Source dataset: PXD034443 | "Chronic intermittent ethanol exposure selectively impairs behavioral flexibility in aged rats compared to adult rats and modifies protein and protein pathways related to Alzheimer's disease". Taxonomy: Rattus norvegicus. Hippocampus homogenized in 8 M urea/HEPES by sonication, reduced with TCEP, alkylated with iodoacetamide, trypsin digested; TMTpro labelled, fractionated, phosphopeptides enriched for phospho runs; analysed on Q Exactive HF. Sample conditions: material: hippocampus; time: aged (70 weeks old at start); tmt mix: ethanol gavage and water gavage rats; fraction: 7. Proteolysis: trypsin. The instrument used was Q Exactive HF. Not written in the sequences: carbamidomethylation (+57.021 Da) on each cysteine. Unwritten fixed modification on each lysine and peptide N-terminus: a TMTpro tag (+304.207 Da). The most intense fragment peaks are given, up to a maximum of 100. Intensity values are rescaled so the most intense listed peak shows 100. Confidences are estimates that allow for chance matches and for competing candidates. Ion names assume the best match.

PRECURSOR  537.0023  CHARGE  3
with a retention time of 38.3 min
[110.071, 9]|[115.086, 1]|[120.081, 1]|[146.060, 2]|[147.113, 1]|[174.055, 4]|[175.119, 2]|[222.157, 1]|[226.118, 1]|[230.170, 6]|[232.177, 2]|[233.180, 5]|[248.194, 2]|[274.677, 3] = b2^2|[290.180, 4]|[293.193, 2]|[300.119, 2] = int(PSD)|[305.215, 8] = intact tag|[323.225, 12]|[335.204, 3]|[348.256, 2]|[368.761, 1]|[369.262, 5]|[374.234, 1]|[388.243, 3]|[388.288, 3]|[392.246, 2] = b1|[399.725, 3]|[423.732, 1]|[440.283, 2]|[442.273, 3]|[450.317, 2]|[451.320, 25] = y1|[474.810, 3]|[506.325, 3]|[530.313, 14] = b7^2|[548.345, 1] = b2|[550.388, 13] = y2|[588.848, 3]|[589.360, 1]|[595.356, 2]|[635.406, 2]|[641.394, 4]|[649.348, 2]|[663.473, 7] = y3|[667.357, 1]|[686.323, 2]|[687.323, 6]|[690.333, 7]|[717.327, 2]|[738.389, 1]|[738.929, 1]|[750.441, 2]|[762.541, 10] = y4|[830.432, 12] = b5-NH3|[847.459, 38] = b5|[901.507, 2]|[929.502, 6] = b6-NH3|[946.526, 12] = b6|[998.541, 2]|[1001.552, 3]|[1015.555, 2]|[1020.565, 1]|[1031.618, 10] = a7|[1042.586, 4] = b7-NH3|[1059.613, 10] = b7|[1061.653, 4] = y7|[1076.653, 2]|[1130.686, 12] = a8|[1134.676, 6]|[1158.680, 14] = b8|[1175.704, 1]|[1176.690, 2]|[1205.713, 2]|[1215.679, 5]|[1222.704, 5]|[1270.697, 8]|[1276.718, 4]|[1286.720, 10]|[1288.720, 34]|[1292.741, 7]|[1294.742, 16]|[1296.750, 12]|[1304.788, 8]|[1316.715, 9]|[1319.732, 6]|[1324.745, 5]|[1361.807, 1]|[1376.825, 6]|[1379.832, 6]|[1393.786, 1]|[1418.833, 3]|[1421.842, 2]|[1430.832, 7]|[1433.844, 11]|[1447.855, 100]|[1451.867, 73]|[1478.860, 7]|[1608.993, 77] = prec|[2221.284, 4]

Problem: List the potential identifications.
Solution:
#1 SRPSDVIVK (0.99)

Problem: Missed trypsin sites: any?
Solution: Missed sites: 0.

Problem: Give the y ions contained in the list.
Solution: y1, y2, y3, y4 and y7.